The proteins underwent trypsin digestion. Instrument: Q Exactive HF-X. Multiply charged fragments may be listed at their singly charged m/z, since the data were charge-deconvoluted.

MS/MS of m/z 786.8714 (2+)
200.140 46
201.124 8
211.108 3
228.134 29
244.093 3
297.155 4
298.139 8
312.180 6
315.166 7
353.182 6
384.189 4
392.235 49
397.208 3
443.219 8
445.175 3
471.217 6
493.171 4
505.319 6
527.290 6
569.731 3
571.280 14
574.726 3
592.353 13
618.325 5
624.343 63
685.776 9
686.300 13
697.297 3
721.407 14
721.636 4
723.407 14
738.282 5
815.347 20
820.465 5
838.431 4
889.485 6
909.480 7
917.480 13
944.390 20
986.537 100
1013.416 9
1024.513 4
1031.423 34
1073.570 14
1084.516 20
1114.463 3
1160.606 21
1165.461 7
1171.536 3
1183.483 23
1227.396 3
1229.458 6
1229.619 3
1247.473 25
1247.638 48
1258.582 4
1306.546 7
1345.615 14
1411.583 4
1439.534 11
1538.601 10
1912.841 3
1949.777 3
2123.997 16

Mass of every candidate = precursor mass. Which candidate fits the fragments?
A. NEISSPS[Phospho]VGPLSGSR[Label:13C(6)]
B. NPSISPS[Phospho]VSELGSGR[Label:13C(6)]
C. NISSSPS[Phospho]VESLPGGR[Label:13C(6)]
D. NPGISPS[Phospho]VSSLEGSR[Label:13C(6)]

C, peptide NISSSPS[Phospho]VESLPGGR[Label:13C(6)]. The b and y ion matches total 1 for A, 1 for B, 10 for C and 0 for D.

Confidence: very high
Fragment ions:
y_4: 392.235
y_5: 505.319
y_6: 592.353
y_8: 820.465
y_10: 1084.516
y_11: 1171.536
y_12: 1258.582
y_13: 1345.615
b_2: 228.134
b_3: 315.166
y_9-H3PO4: 889.485
y_10-H3PO4: 986.537
y_11-H3PO4: 1073.570
y_12-H3PO4: 1160.606
y_13-H3PO4: 1247.638
b_2-NH3: 211.108
b_3-H2O: 297.155
b_3-NH3: 298.139
b_4-H2O: 384.189
b_5-H2O: 471.217
a_2: 200.140
int(IS): 201.124
int(PS[Phospho]VE): 493.171